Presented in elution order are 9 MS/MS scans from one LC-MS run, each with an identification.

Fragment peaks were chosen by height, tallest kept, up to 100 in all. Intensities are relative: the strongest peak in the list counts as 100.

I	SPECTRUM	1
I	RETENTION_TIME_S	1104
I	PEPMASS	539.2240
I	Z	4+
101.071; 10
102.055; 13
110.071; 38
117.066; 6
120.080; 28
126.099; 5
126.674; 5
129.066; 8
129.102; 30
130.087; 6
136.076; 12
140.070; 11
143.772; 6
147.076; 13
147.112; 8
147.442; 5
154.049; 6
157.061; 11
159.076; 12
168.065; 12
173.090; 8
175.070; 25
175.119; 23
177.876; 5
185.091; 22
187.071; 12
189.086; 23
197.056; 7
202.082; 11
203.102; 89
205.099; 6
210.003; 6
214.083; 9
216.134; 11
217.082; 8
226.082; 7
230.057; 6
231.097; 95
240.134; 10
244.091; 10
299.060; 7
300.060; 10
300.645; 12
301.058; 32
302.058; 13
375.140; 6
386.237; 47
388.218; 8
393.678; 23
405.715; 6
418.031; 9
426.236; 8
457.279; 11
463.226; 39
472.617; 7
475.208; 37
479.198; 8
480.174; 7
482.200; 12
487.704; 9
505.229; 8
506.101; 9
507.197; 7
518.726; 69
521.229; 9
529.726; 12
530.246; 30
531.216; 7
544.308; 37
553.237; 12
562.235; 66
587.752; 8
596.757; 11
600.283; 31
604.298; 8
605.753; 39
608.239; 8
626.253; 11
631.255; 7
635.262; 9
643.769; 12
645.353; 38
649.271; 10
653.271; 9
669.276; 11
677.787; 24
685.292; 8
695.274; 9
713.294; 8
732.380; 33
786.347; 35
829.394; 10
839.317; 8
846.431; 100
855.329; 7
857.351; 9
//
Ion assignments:
175.119 y1
463.226 y5
600.283 y6
300.645 y6²⁺
786.347 y8
393.678 y8²⁺
475.208 y9²⁺
518.726 y10²⁺
562.235 y11²⁺
605.753 y12²⁺
649.271 y13²⁺
677.787 y14²⁺
217.082 b2
482.200 b4
626.253 b6
713.294 b7
857.351 b9
553.237 y11-H2O²⁺
596.757 y12-H2O²⁺
669.276 y14-NH3²⁺
608.239 b6-H2O
695.274 b7-H2O
839.317 b9-H2O
507.197 b11-H2O²⁺
189.086 a2
685.292 a7
202.082 internal GSG
101.071 imm Q
102.055 imm E
110.071 imm H
136.076 imm Y
Candidates, best first:
  SEQHGSSSGSSSSYGQ[Deamidated]HGSGSR (very high)
Chemical formula: C82H124N30O39
Calculated monoisotopic mass: 2152.8642 Da
From protein: Hornerin (HRNR, Q86YZ3)
Precursor neutral mass: 2152.867 Da
Stretches of unproven order: S1-E2, Q3-H4, G5-S6, G15-Q16, G18-S21

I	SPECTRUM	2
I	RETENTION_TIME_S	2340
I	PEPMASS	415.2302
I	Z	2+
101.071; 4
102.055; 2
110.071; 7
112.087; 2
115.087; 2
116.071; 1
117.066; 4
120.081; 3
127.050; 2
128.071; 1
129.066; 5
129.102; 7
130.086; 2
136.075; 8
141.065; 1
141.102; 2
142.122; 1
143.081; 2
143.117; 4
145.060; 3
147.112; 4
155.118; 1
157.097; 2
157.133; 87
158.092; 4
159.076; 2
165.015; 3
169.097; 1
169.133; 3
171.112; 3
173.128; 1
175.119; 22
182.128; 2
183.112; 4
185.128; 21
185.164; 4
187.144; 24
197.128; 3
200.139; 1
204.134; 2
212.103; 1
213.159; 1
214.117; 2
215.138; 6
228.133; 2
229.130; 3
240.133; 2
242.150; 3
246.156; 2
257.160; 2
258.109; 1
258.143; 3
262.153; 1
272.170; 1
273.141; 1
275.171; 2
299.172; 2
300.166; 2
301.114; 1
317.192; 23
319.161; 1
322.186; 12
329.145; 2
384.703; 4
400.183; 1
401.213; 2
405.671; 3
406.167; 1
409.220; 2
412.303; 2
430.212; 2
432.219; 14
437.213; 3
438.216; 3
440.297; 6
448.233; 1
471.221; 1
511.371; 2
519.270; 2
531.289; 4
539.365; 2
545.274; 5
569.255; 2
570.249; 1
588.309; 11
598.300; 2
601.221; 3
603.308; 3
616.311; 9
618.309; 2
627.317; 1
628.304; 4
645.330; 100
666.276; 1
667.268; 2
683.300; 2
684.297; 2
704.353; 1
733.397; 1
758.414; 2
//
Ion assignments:
175.119 y1
246.156 y2
317.192 y3
432.219 y4
531.289 y5
588.309 y6
645.330 y7
758.414 y8
185.128 b2
242.150 b3
299.172 b4
158.092 y1-NH3
229.130 y2-NH3
300.166 y3-NH3
628.304 y7-NH3
157.133 a2
115.087 internal AA-CO
129.102 internal GV-CO
143.081 internal AA
143.117 internal LG-CO
157.097 internal GV
171.112 internal LG
214.117 internal GGV
228.133 internal LGG
258.109 internal N[Deamidated]AA
329.145 internal GGVN[Deamidated]
112.087 imm R-NH3
Candidates, best first:
  ALGGVN[Deamidated]AAR (very high)
Chemical formula: C34H60N12O12
Calculated monoisotopic mass: 828.4454 Da
From protein: Calcium-activated chloride channel regulator 1 (CLCA1, A8K7I4)
Precursor neutral mass: 828.446 Da
Stretches of unproven order: none

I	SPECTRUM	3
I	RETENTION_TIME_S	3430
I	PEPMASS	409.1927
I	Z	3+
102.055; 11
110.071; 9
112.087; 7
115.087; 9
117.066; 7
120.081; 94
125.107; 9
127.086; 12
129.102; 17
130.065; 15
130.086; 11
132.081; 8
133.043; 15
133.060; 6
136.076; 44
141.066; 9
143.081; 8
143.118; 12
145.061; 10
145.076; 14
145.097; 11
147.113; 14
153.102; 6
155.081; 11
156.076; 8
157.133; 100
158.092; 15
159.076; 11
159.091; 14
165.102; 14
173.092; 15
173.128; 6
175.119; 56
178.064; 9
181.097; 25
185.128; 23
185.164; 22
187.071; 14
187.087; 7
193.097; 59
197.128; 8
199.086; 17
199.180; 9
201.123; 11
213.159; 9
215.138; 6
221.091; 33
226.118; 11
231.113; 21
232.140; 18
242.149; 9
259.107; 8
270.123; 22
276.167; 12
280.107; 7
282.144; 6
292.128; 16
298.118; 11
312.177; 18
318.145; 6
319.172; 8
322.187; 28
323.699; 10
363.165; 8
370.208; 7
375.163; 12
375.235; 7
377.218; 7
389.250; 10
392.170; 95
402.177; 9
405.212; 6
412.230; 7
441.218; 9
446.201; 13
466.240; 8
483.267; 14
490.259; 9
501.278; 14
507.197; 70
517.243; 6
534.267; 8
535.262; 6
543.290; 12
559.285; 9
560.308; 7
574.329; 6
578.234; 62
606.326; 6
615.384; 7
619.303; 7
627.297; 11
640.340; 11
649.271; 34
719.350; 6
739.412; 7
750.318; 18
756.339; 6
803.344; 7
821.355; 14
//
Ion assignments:
175.119 y1
232.140 y2
392.170 y3
507.197 y4
578.234 y5
649.271 y6
750.318 y7
821.355 y8
185.128 b2
242.149 b3
405.212 b4
158.092 y1-NH3
803.344 y8-H2O
402.177 y8-H2O²⁺
559.285 b6-H2O
157.133 a2
377.218 a4
292.128 internal GYA
112.087 imm R-NH3
133.043 imm C(cam)
136.076 imm Y
Candidates, best first:
  AIGYATAADC[Carbamidomethyl]GR (very high)
Chemical formula: C50H80N16O18S
Calculated monoisotopic mass: 1224.5557 Da
From protein: IgGFc-binding protein (FCGBP, Q9Y6R7)
Precursor neutral mass: 1224.556 Da
Stretches of unproven order: A1-I2

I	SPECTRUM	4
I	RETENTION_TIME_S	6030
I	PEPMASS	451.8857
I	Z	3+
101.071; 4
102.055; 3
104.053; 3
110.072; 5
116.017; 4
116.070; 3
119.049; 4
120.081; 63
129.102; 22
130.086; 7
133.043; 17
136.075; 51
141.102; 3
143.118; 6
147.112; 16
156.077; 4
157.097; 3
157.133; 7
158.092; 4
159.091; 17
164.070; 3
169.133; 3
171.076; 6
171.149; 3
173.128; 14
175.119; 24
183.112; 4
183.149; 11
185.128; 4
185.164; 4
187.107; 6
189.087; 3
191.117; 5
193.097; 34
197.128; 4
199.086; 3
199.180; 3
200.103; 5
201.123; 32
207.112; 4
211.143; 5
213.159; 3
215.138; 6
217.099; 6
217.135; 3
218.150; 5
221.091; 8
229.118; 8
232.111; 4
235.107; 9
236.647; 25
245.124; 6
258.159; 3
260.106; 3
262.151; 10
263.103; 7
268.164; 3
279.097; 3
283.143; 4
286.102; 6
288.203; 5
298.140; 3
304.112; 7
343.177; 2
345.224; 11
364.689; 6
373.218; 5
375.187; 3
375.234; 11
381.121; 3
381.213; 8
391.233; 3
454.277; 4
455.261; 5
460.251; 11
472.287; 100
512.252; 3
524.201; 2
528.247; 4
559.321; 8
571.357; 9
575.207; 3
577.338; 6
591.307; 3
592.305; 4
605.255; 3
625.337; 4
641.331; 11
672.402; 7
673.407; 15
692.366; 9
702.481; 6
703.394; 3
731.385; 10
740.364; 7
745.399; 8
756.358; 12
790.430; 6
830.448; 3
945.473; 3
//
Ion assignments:
175.119 y1
262.151 y2
375.234 y3
472.287 y4
236.647 y4²⁺
571.357 y5
731.385 y6
830.448 y7
945.473 y8
221.091 b2
524.201 b5
158.092 y1-NH3
245.124 y2-NH3
454.277 y4-H2O
455.261 y4-NH3
605.255 b6-H2O
193.097 a2
286.102 internal STD-H2O
304.112 internal STD
133.043 imm C(cam)
136.075 imm Y
Candidates, best first:
  GYSTDVC[Carbamidomethyl]VPISR (very high)
Chemical formula: C57H92N16O20S
Calculated monoisotopic mass: 1352.6395 Da
From protein: Probable D-lactate dehydrogenase, mitochondrial (LDHD, Q86WU2)
Precursor neutral mass: 1352.635 Da
Stretches of unproven order: G1-Y2, S3-T4

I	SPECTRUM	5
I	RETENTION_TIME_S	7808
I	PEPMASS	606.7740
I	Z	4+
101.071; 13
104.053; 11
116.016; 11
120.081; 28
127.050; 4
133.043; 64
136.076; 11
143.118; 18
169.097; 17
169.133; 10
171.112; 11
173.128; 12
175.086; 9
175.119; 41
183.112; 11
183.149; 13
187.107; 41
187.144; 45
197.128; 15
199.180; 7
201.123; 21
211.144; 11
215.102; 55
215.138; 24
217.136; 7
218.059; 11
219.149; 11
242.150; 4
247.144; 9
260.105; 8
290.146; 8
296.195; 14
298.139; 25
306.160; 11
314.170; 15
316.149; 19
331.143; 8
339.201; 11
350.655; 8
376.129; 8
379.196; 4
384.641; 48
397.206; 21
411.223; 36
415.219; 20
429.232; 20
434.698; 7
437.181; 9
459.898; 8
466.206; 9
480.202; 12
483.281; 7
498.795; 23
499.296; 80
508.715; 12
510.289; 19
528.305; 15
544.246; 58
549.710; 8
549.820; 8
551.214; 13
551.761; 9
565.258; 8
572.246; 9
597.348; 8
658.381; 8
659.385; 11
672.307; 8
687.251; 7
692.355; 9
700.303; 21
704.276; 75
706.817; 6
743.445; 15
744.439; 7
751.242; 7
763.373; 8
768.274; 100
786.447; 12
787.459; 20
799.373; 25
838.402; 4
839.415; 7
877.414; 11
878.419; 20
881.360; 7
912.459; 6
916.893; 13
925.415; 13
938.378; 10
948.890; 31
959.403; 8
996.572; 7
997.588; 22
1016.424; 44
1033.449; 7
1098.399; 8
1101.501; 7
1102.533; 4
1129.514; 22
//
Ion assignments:
175.119 y1
290.146 y2
437.181 y3
768.274 y6
384.641 y6²⁺
881.360 y7
938.378 y8
1098.399 y9
549.710 y9²⁺
948.890 y17²⁺
215.102 b2
314.170 b3
415.219 b4
528.305 b5
544.246 y5-CH4SO
704.276 y6-CH4SO
751.242 y6-NH3
376.129 y6-NH3²⁺
916.893 y17-CH4SO²⁺
397.206 b4-H2O
510.289 b5-H2O
187.107 a2
298.139 internal DVT-H2O
316.149 internal DVT
331.143 internal AVC[Carbamidomethyl]
429.232 internal DVTL
572.246 internal PSSYH
104.053 imm M
133.043 imm C(cam)
136.076 imm Y
Candidates, best first:
  VDVTLPSSYHGAVC[Carbamidomethyl]GLC[Carbamidomethyl]GNM[Oxidation]DR (very high)
Chemical formula: C99H158N30O35S3
Calculated monoisotopic mass: 2423.0668 Da
From protein: IgGFc-binding protein (FCGBP, Q9Y6R7)
Precursor neutral mass: 2423.067 Da
Stretches of unproven order: V1-D2, P6-V13, C17-N19

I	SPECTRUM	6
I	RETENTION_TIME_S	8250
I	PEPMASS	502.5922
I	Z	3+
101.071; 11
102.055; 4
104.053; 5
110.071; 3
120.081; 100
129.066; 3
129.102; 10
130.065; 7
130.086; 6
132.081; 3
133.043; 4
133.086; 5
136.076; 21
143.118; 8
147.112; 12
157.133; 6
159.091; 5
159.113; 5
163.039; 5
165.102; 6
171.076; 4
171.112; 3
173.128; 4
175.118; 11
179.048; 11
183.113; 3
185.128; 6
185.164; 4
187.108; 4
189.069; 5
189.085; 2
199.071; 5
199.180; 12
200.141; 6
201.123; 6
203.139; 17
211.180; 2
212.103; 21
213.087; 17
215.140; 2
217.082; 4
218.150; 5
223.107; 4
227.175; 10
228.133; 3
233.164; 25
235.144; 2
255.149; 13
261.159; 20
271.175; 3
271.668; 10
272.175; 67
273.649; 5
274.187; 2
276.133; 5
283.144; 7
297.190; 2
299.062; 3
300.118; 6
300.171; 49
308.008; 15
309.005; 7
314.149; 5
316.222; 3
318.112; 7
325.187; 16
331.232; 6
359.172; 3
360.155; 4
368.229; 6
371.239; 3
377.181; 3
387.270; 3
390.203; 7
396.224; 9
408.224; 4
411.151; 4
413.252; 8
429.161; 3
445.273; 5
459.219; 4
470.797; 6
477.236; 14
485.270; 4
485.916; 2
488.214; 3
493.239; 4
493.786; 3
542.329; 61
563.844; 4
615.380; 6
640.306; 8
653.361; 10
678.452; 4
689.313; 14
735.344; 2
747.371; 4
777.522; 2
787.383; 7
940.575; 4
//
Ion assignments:
147.112 y1
218.150 y2
331.232 y3
445.273 y4
542.329 y5
271.668 y5²⁺
261.159 b2
390.203 b3
477.236 b4
689.313 b6
129.102 y1-H2O
130.086 y1-NH3
200.141 y2-H2O
201.123 y2-NH3
653.361 y6-NH3
459.219 b4-H2O
233.164 a2
300.118 internal SPD
325.187 internal PNI
360.155 internal PDF
396.224 internal PNIA
429.161 internal ESPD
488.214 internal PDFQ
101.071 imm Q
102.055 imm E
120.081 imm F
Candidates, best first:
  FLESPDFQPNIAK (very high)
Chemical formula: C70H104N16O21
Calculated monoisotopic mass: 1504.7562 Da
Precursor neutral mass: 1504.755 Da
Stretches of unproven order: F1-L2, P5-D6, F7-Q8

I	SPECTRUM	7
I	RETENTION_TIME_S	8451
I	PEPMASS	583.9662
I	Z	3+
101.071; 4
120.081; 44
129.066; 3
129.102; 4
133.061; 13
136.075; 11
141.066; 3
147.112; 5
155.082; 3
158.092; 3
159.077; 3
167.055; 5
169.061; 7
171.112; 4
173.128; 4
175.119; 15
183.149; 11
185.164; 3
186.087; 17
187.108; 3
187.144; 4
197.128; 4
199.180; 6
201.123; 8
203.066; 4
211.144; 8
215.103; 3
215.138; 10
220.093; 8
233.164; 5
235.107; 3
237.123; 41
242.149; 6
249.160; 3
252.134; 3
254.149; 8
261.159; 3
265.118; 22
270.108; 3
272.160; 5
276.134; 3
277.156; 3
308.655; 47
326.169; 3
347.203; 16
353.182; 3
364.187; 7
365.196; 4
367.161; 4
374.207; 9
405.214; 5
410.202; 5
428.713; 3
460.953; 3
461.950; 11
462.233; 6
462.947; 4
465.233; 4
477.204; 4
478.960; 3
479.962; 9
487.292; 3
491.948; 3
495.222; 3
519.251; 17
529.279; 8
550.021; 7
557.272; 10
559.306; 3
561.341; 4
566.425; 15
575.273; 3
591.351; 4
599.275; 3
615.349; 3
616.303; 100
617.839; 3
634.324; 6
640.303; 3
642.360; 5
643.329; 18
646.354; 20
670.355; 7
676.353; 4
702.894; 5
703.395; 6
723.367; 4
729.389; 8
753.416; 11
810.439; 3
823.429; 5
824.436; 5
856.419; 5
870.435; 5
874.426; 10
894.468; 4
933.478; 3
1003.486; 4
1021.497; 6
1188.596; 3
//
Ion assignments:
175.119 y1
347.203 y3
462.233 y4
519.251 y5
616.303 y6
308.655 y6²⁺
729.389 y7
365.196 y7²⁺
933.478 y9
1188.596 y12
643.329 y13²⁺
265.118 b2
364.187 b3
465.233 b4
874.426 b9
1021.497 b10
158.092 y1-NH3
599.275 y6-NH3
634.324 y13-H2O²⁺
856.419 b9-H2O
1003.486 b10-H2O
237.123 a2
141.066 internal GT-H2O
155.082 internal PG
159.077 internal GT
173.128 internal VT-CO
183.149 internal LP-CO
201.123 internal VT
211.144 internal LP
233.164 internal FL-CO
252.134 internal PPG
261.159 internal FL
270.108 internal PGD
353.182 internal TPPG
410.202 internal PPGTG
557.272 internal PPGTGF
120.081 imm F
136.075 imm Y
Candidates, best first:
  TYVTPPGTGFLPGDTAR (very high)
Chemical formula: C79H120N20O25
Calculated monoisotopic mass: 1748.8733 Da
From protein: tRNA N6-adenosine threonylcarbamoyltransferase (OSGEP, Q9NPF4)
Precursor neutral mass: 1748.877 Da
Stretches of unproven order: T1-Y2, P6-T8, T15-A16

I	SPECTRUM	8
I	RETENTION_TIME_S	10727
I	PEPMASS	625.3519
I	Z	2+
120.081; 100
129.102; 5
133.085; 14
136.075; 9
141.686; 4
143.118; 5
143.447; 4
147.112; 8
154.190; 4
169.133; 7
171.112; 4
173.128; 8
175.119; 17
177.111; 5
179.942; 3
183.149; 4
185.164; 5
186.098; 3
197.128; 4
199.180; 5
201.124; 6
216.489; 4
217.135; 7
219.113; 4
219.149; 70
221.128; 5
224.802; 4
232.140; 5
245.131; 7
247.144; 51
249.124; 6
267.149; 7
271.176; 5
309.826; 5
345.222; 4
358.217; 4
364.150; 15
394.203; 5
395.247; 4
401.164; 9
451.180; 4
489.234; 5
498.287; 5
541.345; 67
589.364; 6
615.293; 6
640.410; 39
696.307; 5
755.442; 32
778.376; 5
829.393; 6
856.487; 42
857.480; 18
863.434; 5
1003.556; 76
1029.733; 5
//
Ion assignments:
175.119 y1
232.140 y2
345.222 y3
541.345 y5
271.176 y5²⁺
640.410 y6
755.442 y7
856.487 y8
1003.556 y9
247.144 b2
219.149 a2
143.118 internal IG-CO
169.133 internal VP-CO
171.112 internal IG
197.128 internal VP
221.128 internal FT-CO
249.124 internal FT
364.150 internal FTD
120.081 imm F
Candidates, best first:
  VFFTDVPVIGR (very high)
Chemical formula: C60H92N14O15
Calculated monoisotopic mass: 1248.6867 Da
From protein: Solute carrier family 35 member E2B (SLC35E2B, P0CK96)
Precursor neutral mass: 1248.689 Da
Stretches of unproven order: V1-F2, P7-V8

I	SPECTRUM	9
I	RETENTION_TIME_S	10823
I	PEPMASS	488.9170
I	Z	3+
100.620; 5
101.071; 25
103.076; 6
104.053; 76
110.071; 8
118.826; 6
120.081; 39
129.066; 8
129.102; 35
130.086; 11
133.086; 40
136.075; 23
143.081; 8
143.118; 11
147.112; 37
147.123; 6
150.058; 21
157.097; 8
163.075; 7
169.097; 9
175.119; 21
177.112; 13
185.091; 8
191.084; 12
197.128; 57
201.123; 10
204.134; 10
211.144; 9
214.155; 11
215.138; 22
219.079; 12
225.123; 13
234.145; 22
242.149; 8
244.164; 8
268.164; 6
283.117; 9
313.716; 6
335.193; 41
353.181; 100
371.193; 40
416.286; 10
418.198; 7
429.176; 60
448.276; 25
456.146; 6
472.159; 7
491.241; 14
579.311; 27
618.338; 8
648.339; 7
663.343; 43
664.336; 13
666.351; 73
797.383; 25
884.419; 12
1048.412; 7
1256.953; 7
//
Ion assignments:
147.112 y1
234.145 y2
335.193 y3
448.276 y4
579.311 y5
666.351 y6
797.383 y7
884.419 y8
491.241 y9²⁺
371.193 b3
129.102 y1-H2O
130.086 y1-NH3
648.339 y6-H2O
225.123 b2-H2O
353.181 b3-H2O
215.138 a2
157.097 internal PS-CO
185.091 internal PS
191.084 internal SM-CO
211.144 internal LP
214.155 internal LQ-CO
219.079 internal SM
242.149 internal LQ
101.071 imm Q
104.053 imm M
Candidates, best first:
  ELQLPSMSMLTSK (very high)
Chemical formula: C62H109N15O21S2
Calculated monoisotopic mass: 1463.7364 Da
From protein: E3 ubiquitin-protein ligase HUWE1 (HUWE1, Q7Z6Z7)
Precursor neutral mass: 1463.729 Da
Stretches of unproven order: E1-Q3

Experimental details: The sample was obtained from Homo sapiens. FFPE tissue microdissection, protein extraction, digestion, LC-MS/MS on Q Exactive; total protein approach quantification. Recorded for this sample: material: colorectal tissue, microdissected cells (FFPE); clinical group: normal mucosa. The sample was digested using trypsin. Fragmentation method: HCD.